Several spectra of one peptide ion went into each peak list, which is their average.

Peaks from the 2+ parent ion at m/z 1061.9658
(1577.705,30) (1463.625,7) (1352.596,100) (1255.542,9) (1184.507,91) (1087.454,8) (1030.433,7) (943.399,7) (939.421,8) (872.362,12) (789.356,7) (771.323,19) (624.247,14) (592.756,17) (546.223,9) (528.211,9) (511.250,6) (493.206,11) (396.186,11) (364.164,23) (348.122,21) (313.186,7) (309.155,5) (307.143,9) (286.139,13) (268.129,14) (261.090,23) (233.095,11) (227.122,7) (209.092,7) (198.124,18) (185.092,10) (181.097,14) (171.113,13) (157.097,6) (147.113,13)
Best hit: MESPTPQPAPGSATFMEGC[Carbamidomethyl]K [99%]
Calculated monoisotopic mass: 2121.9169 Da
Intensity explained: 65%
Cleavages seen: 14 of 19
Protein: Inner membrane protein YgaZ (ygaZ, P76630)
Identified fragments:
(1577.705,30)(y15) (1463.625,7)(y14-NH3) (1352.596,100)(?) (1255.542,9)(y12) (1184.507,91)(y11) (1087.454,8)(y10) (1030.433,7)(y9) (943.399,7)(y8) (939.421,8)(b9) (872.362,12)(y7) (789.356,7)(y15²⁺) (771.323,19)(?) (624.247,14)(y5) (592.756,17)(y11²⁺) (546.223,9)(b5) (528.211,9)(b5-H2O) (511.250,6)(?) (493.206,11)(y4) (396.186,11)(?) (364.164,23)(y3) (348.122,21)(b3) (313.186,7)(?) (309.155,5)(?) (307.143,9)(y2) (286.139,13)(internal SPT) (268.129,14)(internal SPT-H2O) (261.090,23)(b2) (233.095,11)(a2) (227.122,7)(?) (209.092,7)(?) (198.124,18)(?) (185.092,10)(internal SP) (181.097,14)(?) (171.113,13)(?) (157.097,6)(internal SP-CO) (147.113,13)(y1)

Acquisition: The sample was prepared from Escherichia coli. The technique used to fragment the peptides was HCD.